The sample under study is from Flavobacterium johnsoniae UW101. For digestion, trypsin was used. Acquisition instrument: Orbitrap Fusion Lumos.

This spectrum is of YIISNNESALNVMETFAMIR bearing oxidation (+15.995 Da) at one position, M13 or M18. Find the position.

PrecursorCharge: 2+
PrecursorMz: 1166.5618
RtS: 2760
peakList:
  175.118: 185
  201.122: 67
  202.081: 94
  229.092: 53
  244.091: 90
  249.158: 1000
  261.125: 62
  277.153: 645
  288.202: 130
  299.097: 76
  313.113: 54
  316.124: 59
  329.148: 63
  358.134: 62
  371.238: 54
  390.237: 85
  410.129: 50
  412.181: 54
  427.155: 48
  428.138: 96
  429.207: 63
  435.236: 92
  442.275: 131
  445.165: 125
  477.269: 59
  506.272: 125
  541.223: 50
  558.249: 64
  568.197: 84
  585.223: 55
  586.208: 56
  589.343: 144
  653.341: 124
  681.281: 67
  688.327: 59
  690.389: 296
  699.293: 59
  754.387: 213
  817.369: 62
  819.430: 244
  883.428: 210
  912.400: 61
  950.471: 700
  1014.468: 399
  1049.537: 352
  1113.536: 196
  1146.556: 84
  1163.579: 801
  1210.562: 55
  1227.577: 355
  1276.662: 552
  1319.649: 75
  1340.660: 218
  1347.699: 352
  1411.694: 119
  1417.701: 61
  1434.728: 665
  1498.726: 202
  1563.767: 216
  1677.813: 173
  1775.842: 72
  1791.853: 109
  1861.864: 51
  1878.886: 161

Site: M18. Peptide: YIISNNESALNVMETFAM[Oxidation]IR. The ion evidence from y4 at 506.272, y6 at 754.387 and y7 at 883.428 matches a modified M18 and not a modification on M13.

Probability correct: 99%
What each peak is:
* 175.118 = y1
* 249.158 = a2
* 277.153 = b2
* 288.202 = y2
* 316.124 = internal SNN
* 358.134 = internal NNE
* 371.238 = y3-CH4SO
* 390.237 = b3
* 429.207 = internal ISNN
* 435.236 = y3
* 442.275 = y4-CH4SO
* 445.165 = internal SNNE
* 477.269 = b4
* 506.272 = y4
* 589.343 = y5-CH4SO
* 653.341 = y5
* 688.327 = b6-NH3
* 690.389 = y6-CH4SO
* 754.387 = y6
* 817.369 = b7-NH3
* 819.430 = y7-CH4SO
* 883.428 = y7
* 950.471 = y8-CH4SO
* 1014.468 = y8
* 1049.537 = y9-CH4SO
* 1113.536 = y9
* 1163.579 = y10-CH4SO
* 1210.562 = y10-NH3
* 1227.577 = y10
* 1276.662 = y11-CH4SO
* 1340.660 = y11
* 1347.699 = y12-CH4SO
* 1411.694 = y12
* 1434.728 = y13-CH4SO
* 1498.726 = y13
* 1563.767 = y14-CH4SO
* 1677.813 = y15-CH4SO
* 1791.853 = y16-CH4SO
* 1878.886 = y17-CH4SO